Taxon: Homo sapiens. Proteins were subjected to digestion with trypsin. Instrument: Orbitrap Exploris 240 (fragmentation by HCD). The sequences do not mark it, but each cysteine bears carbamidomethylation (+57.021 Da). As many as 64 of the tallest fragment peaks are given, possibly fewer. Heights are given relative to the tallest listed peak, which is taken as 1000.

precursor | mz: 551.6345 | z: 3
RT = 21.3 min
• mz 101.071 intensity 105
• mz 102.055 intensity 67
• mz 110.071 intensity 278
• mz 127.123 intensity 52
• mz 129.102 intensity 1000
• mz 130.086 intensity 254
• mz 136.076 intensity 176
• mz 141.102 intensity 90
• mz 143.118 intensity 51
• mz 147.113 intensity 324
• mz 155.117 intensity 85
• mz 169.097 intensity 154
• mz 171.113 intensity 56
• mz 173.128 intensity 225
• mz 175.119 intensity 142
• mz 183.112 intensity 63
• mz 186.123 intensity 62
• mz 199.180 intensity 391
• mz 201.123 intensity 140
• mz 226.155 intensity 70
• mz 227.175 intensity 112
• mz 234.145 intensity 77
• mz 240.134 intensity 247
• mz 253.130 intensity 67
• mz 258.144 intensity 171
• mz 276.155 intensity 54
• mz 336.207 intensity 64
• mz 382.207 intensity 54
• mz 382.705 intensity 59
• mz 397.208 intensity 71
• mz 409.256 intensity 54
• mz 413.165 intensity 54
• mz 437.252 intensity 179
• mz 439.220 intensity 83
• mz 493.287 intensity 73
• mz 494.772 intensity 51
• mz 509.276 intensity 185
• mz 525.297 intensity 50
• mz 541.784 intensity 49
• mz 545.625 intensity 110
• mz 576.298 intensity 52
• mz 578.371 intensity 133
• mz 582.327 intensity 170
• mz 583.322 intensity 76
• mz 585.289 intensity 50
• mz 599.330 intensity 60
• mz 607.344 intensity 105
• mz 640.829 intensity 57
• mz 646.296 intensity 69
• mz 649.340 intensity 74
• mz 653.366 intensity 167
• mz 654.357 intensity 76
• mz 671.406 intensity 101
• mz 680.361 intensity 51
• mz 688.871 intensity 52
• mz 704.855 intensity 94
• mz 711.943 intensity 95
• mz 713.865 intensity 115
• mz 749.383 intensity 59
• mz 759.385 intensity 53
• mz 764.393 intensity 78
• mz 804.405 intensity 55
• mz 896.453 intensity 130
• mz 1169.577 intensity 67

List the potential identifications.
1) LLEKSSVDQAGKYSK - 99%

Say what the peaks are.
Imm-Q 101.071
Imm-E 102.055
y1-H2O 129.102
y1-NH3 130.086
Imm-Y 136.076
y1 147.113
a2 199.180
b2 227.175
y2 234.145
y7-H2O 2+ 382.207
y7-NH3 2+ 382.705
y3 397.208
y4 525.297
y10 2+ 541.784
p-H2O 3+ 545.625
y11-H2O 2+ 576.298
y5 582.327
y11 2+ 585.289
y12-NH3 2+ 640.829
y12 2+ 649.340
y6 653.366
y13-H2O 2+ 704.855
y13 2+ 713.865
y7-NH3 764.393
y8 896.453
y11 1169.577

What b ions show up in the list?
b2.